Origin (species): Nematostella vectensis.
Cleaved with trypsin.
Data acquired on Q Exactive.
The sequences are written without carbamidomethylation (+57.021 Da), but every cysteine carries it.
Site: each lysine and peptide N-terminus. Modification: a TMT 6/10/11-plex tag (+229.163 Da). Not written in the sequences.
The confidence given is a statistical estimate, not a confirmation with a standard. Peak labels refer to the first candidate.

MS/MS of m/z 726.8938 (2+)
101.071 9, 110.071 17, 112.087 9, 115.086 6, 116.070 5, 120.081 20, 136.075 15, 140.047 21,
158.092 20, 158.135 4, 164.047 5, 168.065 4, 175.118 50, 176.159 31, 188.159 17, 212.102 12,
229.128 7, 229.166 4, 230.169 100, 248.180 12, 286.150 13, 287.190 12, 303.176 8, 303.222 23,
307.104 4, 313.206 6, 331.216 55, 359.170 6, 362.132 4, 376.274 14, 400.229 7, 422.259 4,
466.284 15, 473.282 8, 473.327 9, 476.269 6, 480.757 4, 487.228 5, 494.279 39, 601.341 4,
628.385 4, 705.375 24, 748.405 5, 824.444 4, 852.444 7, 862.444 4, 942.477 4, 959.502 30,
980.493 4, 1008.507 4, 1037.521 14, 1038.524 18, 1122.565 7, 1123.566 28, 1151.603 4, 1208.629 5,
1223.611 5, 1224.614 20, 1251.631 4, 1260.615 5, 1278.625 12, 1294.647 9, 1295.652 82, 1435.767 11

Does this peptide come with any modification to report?
No modifications to list.

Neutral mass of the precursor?
The value is 1451.773 Da, the product of (m/z − 1.00728) and 2.

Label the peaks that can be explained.
ion	m/z
y1+ +R	175.118
y3+ +GA	303.176
y5+ +GI	473.282
y6+ +Q	601.341
y7+ +F	748.405
y8+ +N	862.444
y9+ +P	959.502
y10+ +Y	1122.565
b1+ +T	331.216
b2+ +Y	494.279
b4+ +PN	705.375
b5+ +F	852.444
b6+ +Q	980.493
b7+ +G	1037.521
y1-NH3+	158.092
y2-NH3+	229.128
y3-NH3+	286.150
y9-NH3+	942.477
b2-H2O+	476.269
a1+	303.222
a2+	466.284
a5+	824.444
int PN	212.102
int PNF	359.170
int PNFQ	487.228
immonium Q	101.071
immonium R-NH3	112.087
immonium F	120.081
immonium Y	136.075
tag ion	230.169
b7+ M+1	1038.524

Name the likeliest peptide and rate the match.
TYPNFQGIGAR [99%]

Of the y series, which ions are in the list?
y1, y3, y5, y6, y7, y8, y9 and y10.

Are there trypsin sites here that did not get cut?
The peptide contains none.

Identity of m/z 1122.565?
That peak, m/z 1122.565, is y10+: the last 10 residues (YPNFQGIGAR), charge 1+.